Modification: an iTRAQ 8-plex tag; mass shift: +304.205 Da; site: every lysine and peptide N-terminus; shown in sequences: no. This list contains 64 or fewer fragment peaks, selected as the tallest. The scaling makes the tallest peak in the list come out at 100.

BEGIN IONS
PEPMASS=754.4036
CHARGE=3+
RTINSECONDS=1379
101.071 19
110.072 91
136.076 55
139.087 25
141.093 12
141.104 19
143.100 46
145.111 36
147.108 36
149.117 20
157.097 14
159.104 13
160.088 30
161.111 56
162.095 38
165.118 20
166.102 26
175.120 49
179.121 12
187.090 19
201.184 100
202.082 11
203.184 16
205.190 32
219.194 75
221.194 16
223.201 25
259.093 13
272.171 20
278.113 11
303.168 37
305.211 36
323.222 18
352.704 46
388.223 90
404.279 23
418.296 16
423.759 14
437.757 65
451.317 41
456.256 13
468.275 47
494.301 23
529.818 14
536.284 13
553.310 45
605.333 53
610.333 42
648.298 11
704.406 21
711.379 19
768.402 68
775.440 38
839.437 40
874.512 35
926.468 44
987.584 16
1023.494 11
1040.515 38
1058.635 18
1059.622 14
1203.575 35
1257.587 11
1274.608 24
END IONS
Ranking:
1. YHVAVLAYNSAGTGPPSPR: 0.99
PTMs: only the fixed ones
Molecular formula: C95[13C]7H157N28[15N]O29
Monoisotopic mass: 2260.1907 Da
Error: -0.8 ppm
Intensity explained: 58%
Backbone bonds with an ion: 17 of 18
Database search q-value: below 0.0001
Protein match: Contactin 2 (A0A3Q1F0D3)
Residues: 714-732
Precursor neutral mass: 2260.189 Da
Marked peaks: 175.120 is y1, 272.171 is y2, 456.256 is y4, 553.310 is y5, 610.333 is y6, 711.379 is y7, 768.402 is y8, 839.437 is y9, 926.468 is y10, 1040.515 is y11, 1203.575 is y12, 1274.608 is y13, 468.275 is b1, 605.333 is b2, 303.168 is b2²⁺, 704.406 is b3, 352.704 is b3²⁺, 775.440 is b4, 388.223 is b4²⁺, 874.512 is b5, 437.757 is b5²⁺, 987.584 is b6, 494.301 is b6²⁺, 1058.635 is b7, 529.818 is b7²⁺, 536.284 is y5-NH3, 1023.494 is y11-NH3, 1257.587 is y13-NH3, 202.082 is internal NS, 278.113 is internal YN, 110.072 is imm. H, 136.076 is imm. Y, 305.211 is whole tag

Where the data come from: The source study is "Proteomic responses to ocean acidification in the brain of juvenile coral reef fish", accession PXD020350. Origin (species): Acanthochromis polyacanthus. Cleaved with trypsin. The peptides were measured on Q Exactive HF.